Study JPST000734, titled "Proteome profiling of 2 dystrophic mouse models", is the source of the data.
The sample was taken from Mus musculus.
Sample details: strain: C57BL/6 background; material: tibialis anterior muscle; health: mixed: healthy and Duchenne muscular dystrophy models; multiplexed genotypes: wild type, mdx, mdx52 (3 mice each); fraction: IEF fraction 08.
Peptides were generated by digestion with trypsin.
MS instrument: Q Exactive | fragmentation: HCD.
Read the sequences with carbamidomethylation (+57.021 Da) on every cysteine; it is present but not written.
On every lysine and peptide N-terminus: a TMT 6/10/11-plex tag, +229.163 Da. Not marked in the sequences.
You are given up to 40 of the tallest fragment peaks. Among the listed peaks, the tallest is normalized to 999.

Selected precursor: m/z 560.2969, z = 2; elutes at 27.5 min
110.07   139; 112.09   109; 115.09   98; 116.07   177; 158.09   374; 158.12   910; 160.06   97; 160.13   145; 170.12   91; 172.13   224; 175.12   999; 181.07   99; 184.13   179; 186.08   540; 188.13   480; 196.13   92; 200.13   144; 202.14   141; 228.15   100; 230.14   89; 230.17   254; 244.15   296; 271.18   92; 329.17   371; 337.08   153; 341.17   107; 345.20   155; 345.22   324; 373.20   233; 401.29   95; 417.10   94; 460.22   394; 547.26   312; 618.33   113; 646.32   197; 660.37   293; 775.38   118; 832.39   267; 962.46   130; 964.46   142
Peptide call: DDSVEGLR - near certain, 99%
Theoretical neutral mass: 1118.5771 Da | Precursor mass error: +2.0 ppm | Explained intensity: 41% | Protein's organism: Mus musculus | Measured neutral mass: 1118.579 Da
Peak annotations: 112.09 is immonium R-17, 158.09 is y1-17, 175.12 is y1, 230.17 is whole tag, 271.18 is y2-17, 345.20 is b1, 345.22 is y3, 460.22 is b2, 547.26 is b3, 618.33 is a4, 646.32 is b4, 660.37 is y6, 832.39 is b6